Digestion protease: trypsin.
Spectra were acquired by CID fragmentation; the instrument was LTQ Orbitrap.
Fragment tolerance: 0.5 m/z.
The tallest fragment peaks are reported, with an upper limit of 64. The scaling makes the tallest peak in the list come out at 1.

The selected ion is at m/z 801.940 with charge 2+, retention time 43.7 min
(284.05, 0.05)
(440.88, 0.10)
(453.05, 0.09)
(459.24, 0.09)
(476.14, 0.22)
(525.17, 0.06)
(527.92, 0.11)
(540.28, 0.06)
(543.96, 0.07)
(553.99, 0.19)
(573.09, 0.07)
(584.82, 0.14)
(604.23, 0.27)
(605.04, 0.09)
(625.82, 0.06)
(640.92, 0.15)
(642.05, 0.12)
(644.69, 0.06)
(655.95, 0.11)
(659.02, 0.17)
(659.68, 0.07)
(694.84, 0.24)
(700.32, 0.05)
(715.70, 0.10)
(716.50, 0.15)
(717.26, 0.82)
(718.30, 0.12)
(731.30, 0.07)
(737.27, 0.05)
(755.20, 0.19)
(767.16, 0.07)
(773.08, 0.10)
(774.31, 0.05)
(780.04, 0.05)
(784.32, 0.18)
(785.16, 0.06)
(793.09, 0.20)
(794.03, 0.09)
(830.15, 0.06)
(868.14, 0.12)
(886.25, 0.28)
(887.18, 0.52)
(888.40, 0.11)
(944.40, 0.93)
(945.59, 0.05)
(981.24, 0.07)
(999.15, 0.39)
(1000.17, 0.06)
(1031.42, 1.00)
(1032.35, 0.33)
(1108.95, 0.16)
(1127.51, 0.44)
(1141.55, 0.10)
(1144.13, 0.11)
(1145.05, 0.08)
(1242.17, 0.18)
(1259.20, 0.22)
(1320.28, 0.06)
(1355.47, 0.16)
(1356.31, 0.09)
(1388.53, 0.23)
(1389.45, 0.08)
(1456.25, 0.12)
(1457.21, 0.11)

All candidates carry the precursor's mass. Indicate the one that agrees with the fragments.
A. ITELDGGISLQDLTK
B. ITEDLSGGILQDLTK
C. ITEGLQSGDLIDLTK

B fits best. b and y ions with a match: 14 for A, 22 for B and 9 for C.

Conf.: secure
Ions assigned: 476.14 y4 | 604.23 y5 | 717.26 y6 | 830.15 y7 | 887.18 y8 | 944.40 y9 | 1031.42 y10 | 1388.53 y13 | 694.84 y13++ | 659.02 b6 | 773.08 b8 | 886.25 b9 | 999.15 b10 | 1127.51 b11 | 1355.47 b13 | 700.32 y6-NH3 | 440.88 b4-H2O | 553.99 b5-H2O | 755.20 b8-H2O | 868.14 b9-H2O | 981.24 b10-H2O | 543.96 a5 | 459.24 b4 or y4-NH3 | 793.09 p-H2O++ | 605.04 y5 13C | 718.30 y6 13C | 945.59 y9 13C | 1000.17 b10 13C | 1032.35 y10 13C | 1356.31 b13 13C | 1389.45 y13 13C